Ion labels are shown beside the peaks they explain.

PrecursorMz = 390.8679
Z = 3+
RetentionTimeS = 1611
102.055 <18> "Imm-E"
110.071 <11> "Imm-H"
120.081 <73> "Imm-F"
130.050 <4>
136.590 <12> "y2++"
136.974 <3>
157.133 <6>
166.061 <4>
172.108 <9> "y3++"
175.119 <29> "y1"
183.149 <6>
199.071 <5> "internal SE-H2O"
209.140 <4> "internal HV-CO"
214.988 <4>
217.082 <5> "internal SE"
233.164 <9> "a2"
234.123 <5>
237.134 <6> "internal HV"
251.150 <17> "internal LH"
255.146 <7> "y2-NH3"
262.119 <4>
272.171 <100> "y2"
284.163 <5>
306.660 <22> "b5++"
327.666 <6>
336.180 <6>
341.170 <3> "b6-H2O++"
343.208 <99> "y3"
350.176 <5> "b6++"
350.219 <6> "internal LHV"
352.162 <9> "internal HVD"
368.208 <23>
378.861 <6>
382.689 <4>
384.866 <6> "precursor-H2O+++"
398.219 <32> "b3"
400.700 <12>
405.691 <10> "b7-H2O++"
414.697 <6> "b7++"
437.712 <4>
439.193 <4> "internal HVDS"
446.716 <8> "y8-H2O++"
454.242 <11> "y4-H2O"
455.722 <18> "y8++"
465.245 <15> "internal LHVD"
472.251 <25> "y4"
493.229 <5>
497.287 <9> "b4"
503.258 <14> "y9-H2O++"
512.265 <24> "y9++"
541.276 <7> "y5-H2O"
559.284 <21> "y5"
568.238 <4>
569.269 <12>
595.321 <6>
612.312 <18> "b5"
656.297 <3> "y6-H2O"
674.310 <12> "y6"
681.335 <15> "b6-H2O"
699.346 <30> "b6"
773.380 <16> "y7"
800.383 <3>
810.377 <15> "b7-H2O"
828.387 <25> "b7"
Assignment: FLHVDSEAPR
Posterior probability: 99%
Error: -0.9 ppm
Explained intensity: 86%
Cleavages seen: 9 of 9
Observed mass: 1169.582 Da
Residues the ladder does not order: none

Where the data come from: Sample details: run type: standard. Which fragmentation method? HCD. The peptides are synthetic standards.